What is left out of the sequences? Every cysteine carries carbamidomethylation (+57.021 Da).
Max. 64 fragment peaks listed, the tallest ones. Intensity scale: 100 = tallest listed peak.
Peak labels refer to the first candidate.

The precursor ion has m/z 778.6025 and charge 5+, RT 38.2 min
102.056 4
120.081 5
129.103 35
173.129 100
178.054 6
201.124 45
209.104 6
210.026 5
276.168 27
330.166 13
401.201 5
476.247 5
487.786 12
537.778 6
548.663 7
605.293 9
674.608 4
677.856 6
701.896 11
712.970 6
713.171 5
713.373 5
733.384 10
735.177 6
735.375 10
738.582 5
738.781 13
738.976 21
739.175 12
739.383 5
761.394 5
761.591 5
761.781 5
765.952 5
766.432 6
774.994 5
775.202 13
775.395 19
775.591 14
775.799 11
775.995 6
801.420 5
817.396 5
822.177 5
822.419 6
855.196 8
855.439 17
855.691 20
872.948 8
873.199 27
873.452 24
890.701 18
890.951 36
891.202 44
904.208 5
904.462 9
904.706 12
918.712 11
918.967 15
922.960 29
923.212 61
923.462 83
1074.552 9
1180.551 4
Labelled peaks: 276.168 [y2 +TR] | 476.247 [y4 +AE] | 605.293 [y5 +E] | 733.384 [y6 +K] | 487.786 [y8++ +KL] | 701.896 [y12++] | 765.952 [y13++ +K] | 548.663 [y14+++ +I] | 201.124 [b2 +SL] | 330.166 [b3 +E] | 401.201 [b4 +A] | 173.129 [a2] | 774.994 [p-H2O^5] | 775.202 [p-NH3^5] | 102.056 [E immonium]
Hits:
1. SLEAASEKYSEKEDKYEEEIKLLSDKLKEAETR (0.90)
PTMs: none
Formula: C168H274N42O63
Intensity explained: 28%
Bonds covered: 11 of 32
Protein: Tropomyosin alpha-4 chain (TPM4, P67936)
Location: 170-202
Protein's organism: Homo sapiens
Observed mass: 3887.976 Da
Residues the ladder does not order: S1-L2, A5-E19, L22-D25, K26-L27, A30-E31, T32-R33

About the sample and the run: Species of origin: Homo sapiens. Conditions of this sample: strain: HUVEC; material: endothelial cell lysate immunoprecipitate; treatment: VEGF; time: 60 min; method: nanoLC-MS/MS Q Exactive, label-free DDA. Proteolysis: trypsin. The experiment used HCD for fragmentation.